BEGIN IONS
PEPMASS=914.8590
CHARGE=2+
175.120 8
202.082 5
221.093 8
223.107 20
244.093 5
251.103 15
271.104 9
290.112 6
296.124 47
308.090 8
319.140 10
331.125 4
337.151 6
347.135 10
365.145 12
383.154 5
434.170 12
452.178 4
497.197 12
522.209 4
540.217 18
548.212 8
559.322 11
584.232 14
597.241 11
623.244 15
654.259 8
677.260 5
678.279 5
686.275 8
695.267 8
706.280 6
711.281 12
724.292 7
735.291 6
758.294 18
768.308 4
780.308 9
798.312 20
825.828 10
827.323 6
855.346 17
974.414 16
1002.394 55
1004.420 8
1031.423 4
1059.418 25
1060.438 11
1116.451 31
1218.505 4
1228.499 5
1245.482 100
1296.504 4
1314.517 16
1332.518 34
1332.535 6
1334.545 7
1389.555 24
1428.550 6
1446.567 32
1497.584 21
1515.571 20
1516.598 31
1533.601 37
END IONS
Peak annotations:
  296.124 y3 +YGG
  383.154 y4 +S
  497.197 y6 +GG
  584.232 y7 +S
  827.323 y10 +GGE
  1031.423 y12 +GF
  202.082 b3 +GGS
  540.217 b7
  597.241 b8 +G
  654.259 b9 +G
  711.281 b10 +G
  798.312 b11 +S
  855.346 b12 +G
  1002.394 b13 +F
  1059.418 b14 +G
  1116.451 b15 +G
  1245.482 b16 +E
  623.244 b16++
  1332.518 b17 +S
  1389.555 b18 +G
  695.267 b18++
  1446.567 b19 +G
  1533.601 b20 +S
  365.145 y4-H2O
  522.209 b7-H2O
  780.308 b11-H2O
  1314.517 b17-H2O
  686.275 b18-H2O++
  1428.550 b19-H2O
  1515.571 b20-H2O
  758.294 b20-H2O++
  974.414 a13
  221.093 internal-YG
  223.107 internal-SY-CO
  244.093 internal-GGE
  251.103 internal-SY
  319.140 internal-GFGG
  331.125 internal-GGES
Likeliest peptide: GGSGGSHGGGSGFGGESGGSYGG - near certain, 99%
Modified residues: none
Chemical formula: C72H101N25O32
Precursor error: -0.5 ppm
Intensity explained: 76%
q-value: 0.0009
Source protein: Keratin, type I cytoskeletal 9 (KRT9, P35527)
Position in protein: 580-602
Observed mass: 1827.703 Da
Specificity: one end was not made by the enzyme
Stretches of unproven order: G1-S3, G4-H7, Y21-G23

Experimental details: The sample was taken from Homo sapiens. Recorded for this sample: material: kidney glomeruli (laser-microdissected, FFPE biopsy); clinical group: primary focal segmental glomerulosclerosis. The protease used was trypsin. Instrument | Q Exactive.